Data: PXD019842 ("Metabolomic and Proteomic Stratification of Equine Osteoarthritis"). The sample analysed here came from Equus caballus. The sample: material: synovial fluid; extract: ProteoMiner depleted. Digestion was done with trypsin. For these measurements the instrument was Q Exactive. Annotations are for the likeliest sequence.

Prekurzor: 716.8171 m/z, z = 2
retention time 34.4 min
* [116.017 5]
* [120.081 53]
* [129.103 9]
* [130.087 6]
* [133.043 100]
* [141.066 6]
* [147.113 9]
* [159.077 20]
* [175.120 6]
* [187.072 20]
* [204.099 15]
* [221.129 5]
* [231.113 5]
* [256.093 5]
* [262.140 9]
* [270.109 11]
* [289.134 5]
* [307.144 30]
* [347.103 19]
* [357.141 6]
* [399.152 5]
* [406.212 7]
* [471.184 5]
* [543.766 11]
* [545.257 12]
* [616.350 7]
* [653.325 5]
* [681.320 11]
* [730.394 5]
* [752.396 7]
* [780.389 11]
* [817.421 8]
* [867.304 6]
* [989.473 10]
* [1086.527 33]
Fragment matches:
y1	147.113
y2	307.144
y3	406.212
y5	616.350
y7	730.394
y8	817.421
y10	989.473
y11	1086.527
y11++	543.766
b2	187.072
b3	347.103
y1-H2O	129.103
y1-NH3	130.087
y2-H2O	289.134
a2	159.077
int(PGD)	270.109
int(PGDS)	357.141
int(PGDSGG)	471.184
Imm-C(cam)	133.043
Best hit: DAC(+57.02)PGDSGGPLVC(+57.02)K - 0.99
Matched intensity: 66%
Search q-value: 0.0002
Source protein: Granzyme K (GZMK, F6UJH8)
Residues: 208-221
Species: Equus caballus
Measured neutral mass: 1431.620 Da